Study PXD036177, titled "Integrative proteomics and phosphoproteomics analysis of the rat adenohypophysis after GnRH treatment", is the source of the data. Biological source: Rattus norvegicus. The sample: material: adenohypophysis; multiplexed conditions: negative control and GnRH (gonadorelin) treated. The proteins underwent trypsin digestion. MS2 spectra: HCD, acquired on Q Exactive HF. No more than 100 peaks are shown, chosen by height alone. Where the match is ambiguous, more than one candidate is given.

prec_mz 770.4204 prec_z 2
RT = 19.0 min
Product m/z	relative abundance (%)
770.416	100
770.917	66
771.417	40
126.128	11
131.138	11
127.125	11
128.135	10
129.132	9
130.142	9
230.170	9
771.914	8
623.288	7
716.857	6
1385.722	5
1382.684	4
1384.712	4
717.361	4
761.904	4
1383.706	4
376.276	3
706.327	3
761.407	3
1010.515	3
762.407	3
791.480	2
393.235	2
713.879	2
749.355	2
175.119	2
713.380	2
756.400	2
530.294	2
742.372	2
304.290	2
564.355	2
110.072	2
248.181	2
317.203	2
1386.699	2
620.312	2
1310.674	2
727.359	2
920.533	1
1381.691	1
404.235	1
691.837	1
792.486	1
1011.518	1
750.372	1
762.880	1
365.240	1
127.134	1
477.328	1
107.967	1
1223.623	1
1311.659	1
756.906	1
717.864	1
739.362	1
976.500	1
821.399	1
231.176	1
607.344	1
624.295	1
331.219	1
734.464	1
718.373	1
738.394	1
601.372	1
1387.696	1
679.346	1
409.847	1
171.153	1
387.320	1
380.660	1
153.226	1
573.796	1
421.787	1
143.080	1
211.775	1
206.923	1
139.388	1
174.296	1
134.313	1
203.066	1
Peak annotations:
mz,ion
376.276,y1
477.328,y2
564.355,y3
734.464,y5
791.480,y6
920.533,y7
1223.623,y10
317.203,b1
404.235,b2
620.312,b4
749.355,b5
761.407,parent-H2O²⁺
761.904,parent-NH3²⁺
770.416,parent²⁺
230.170,whole tag
126.128,reporter
127.125,reporter
127.134,reporter
128.135,reporter
129.132,reporter
130.142,reporter
131.138,reporter
231.176,whole tag+i
762.407,parent-NH3²⁺+i
770.917,parent²⁺+i
771.417,parent²⁺+2i
771.914,parent²⁺+3i
792.486,y6+i
Possible peptides:
  (tmt)-SSSEEGGLSTK(tmt) - 99%
Formula: C58[13C]8H112N14[15N]2O25
Theoretical neutral mass: 1538.8194 Da
Precursor error: +4.5 ppm
Intensity explained: 77%
Protein: Nuclear speckle splicing regulatory protein 1 (Nsrp1, Q4FZU3)
Position in protein: 289-299
Taxon: Rattus norvegicus
Residues the ladder does not order: S3-E4, G7-L8